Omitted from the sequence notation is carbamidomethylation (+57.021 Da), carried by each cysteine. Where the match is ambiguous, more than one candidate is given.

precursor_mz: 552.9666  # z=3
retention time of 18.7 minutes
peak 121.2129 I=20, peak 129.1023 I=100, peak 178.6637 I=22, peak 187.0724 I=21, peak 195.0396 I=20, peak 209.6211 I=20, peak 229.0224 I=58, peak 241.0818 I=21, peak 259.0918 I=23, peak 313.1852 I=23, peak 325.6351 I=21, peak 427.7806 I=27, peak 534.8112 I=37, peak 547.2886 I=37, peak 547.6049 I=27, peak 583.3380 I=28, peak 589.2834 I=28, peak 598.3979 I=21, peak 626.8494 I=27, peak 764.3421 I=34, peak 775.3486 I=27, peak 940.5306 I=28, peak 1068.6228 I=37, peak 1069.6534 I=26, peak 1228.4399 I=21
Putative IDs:
- KKRIQEVGEPSKEE 90%
Modifications: none
Molecular formula: C70H121N21O25
Precursor error: -3.8 ppm
Matched intensity: 51%
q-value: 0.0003
From protein: Translocation protein SEC62 (SEC62, Q99442)
Protein positions: 8-21
Organism: Homo sapiens
Order taken from the database: R3-V7, G8-E9, K12-E14
Identified fragments:
mz,ion
129.1023,b2 2+
187.0724,internal GE
259.0918,y2-H2O
313.1852,internal PSK
534.8112,b9 2+
547.2886,precursor-NH3 3+
583.3380,b10 2+
589.2834,y5
626.8494,b11 2+
775.3486,y7
1068.6228,b9

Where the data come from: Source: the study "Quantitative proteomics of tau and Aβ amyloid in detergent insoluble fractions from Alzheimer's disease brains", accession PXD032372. Sample organism: Homo sapiens. Recorded for this sample: material: frontal cortex; clinical group: Alzheimer's disease. Proteins were proteolysed with Lys-N. Setup: Orbitrap Eclipse, HCD.